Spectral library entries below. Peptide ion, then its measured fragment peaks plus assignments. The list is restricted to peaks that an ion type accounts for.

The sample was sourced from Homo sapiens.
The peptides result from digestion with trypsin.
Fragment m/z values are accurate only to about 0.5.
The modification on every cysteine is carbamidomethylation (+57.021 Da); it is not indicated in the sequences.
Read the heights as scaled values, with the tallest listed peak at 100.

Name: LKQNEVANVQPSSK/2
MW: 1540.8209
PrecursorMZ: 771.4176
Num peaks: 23
342.25 9 a3
400.33 13 y4-18
418.21 100 y4
528.35 16 y5-18
529.32 17 y5-17
613.35 13 b5
712.42 25 b6
759.34 25 y7
830.44 49 y8
831.42 10 y8 13C
897.35 11 b8
929.56 28 y9
930.41 10 y9 13C
996.50 19 b9
997.52 13 b9 13C
1058.54 8 y10
1107.63 29 b10-17
1124.63 93 b10
1125.64 23 b10 13C
1172.68 33 y11
1173.51 30 y11 13C
1283.57 16 y12-17
1300.76 10 y12
Est. probability: 0.99

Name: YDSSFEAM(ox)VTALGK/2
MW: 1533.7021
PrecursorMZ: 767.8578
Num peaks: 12
317.05 73 y3
435.20 23 b4-18
489.23 51 y5
729.36 61 b6
806.48 48 y8
935.51 100 y9
936.60 34 y9 13C
947.35 24 b8
1082.51 43 y10
1169.57 26 y11
1331.55 43 b12
1332.47 29 b12 13C
Est. probability: 0.99